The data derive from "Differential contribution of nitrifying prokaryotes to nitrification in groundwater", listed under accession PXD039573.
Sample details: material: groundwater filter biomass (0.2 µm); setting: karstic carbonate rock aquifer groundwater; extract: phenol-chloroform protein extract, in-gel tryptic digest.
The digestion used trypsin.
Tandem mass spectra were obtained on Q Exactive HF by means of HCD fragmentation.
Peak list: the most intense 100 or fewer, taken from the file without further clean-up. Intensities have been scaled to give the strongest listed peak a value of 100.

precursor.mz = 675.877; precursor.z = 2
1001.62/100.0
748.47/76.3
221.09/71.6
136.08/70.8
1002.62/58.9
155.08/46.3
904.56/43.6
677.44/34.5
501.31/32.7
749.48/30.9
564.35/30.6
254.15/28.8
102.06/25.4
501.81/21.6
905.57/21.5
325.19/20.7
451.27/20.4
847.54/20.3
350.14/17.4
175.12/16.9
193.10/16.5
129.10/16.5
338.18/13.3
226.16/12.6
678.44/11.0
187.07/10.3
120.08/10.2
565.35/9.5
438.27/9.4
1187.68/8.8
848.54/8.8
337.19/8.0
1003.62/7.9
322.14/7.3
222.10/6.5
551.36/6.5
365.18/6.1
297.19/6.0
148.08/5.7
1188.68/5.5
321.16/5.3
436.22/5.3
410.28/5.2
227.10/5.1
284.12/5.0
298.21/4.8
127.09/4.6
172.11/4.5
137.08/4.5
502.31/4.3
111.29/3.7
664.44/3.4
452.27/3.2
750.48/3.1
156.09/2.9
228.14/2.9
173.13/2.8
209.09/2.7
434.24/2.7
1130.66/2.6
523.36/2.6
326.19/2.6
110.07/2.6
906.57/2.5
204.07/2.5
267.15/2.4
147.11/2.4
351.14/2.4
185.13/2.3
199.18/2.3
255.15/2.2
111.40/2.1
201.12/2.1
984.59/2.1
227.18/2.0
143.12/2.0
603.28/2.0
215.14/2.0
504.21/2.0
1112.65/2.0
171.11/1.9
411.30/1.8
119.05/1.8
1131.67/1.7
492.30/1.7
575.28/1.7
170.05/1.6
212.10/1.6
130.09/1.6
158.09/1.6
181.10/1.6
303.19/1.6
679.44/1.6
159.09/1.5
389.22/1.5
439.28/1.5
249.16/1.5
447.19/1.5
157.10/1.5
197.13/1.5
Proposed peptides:
* YGEPGVALLLYR, probability 0.99
PTMs: none
Formula: C64H99N15O17
Calculated mass: 1349.7343 Da
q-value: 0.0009
Neutral mass: 1349.739 Da
Annotation: 102.06 -> immonium E; 127.09 -> internal PG-CO; 129.10 -> internal GV-CO; 136.08 -> immonium Y; 137.08 -> immonium Y isotope; 143.12 -> internal VA-CO; 155.08 -> internal PG; 156.09 -> internal PG isotope; 157.10 -> internal GV; 158.09 -> y1-NH3; 171.11 -> internal VA; 175.12 -> y1; 185.13 -> internal AL; 187.07 -> internal GE; 193.10 -> a2; 199.18 -> internal LL-CO; 209.09 -> internal EP-H2O; 221.09 -> b2; 222.10 -> b2 isotope; 227.10 -> internal EP; 227.18 -> internal LL; 228.14 -> internal GVA; 254.15 -> internal PGV; 255.15 -> internal PGV isotope; 284.12 -> internal GEP; 298.21 -> internal ALL; 321.16 -> y2-NH3; 322.14 -> a3; 325.19 -> internal PGVA; 326.19 -> internal PGVA isotope; 338.18 -> y2; 350.14 -> b3; 351.14 -> b3 isotope; 411.30 -> internal ALLL; 434.24 -> y3-NH3; 438.27 -> internal PGVAL; 439.28 -> internal PGVAL isotope; 447.19 -> b4; 451.27 -> y3; 452.27 -> y3 isotope; 501.31 -> y9^2; 501.81 -> y9^2 isotope; 502.31 -> y9^2 2nd isotope; 504.21 -> b5; 551.36 -> internal PGVALL; 564.35 -> y4; 565.35 -> y4 isotope; 575.28 -> a6; 603.28 -> b6; 748.47 -> y6; 749.48 -> y6 isotope; 750.48 -> y6 2nd isotope; 847.54 -> y7; 848.54 -> y7 isotope; 904.56 -> y8; 905.57 -> y8 isotope; 906.57 -> y8 2nd isotope; 984.59 -> y9-NH3; 1001.62 -> y9; 1002.62 -> y9 isotope; 1003.62 -> y9 2nd isotope; 1112.65 -> y10-H2O; 1130.66 -> y10; 1131.67 -> y10 isotope; 1187.68 -> y11; 1188.68 -> y11 isotope